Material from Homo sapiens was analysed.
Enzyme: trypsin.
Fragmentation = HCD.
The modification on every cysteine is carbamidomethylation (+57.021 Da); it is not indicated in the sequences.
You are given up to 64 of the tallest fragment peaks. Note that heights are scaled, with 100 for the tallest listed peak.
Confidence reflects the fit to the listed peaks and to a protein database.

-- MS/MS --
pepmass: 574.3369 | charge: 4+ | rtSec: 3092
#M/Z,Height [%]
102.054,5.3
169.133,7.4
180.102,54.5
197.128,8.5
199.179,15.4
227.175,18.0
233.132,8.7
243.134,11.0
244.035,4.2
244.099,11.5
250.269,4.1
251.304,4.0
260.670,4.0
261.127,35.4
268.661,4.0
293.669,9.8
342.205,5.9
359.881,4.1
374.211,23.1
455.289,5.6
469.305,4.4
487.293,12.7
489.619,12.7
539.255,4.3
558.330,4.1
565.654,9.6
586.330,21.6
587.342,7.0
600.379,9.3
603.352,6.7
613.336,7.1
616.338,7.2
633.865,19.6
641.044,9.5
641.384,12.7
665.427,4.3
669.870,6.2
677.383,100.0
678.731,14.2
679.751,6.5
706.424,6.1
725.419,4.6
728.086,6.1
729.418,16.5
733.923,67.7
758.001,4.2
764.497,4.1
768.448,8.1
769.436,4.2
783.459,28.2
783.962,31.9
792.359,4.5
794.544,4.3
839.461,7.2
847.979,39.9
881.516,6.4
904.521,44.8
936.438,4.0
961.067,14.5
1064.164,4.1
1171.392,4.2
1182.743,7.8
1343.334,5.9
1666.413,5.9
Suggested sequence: LM[+15.9949]LLLEVISGERLPKPERGK
Posterior probability: 90%
Mods: oxidation on M2 | Elemental formula: C102H180N28O29S | Matched intensity: 73% | Backbone bonds with an ion: 9 of 19 | Species: Homo sapiens | Observed mass: 2293.318 Da
Assigned peaks: 586.33: y5, 293.67: y5²⁺, 633.87: y11²⁺, 677.38: y12²⁺, 733.92: y13²⁺, 489.62: y13³⁺, 783.46: y14²⁺, 847.98: y15²⁺, 565.65: y15³⁺, 904.52: y16²⁺, 603.35: y16³⁺, 961.07: y17²⁺, 641.04: y17³⁺, 678.73: y18³⁺, 261.13: b2, 374.21: b3, 487.29: b4, 600.38: b5, 729.42: b6, 725.42: y13-NH3²⁺, 839.46: y15-NH3²⁺, 197.13: b2-CH4SO, 665.43: b6-CH4SO, 233.13: a2, 199.18: internal LL-CO, 227.18: internal LL, 243.13: internal LE, 455.29: internal LLEV, 102.05: imm. E, 641.38: y17³⁺ M+1, 783.96: y14²⁺ M+1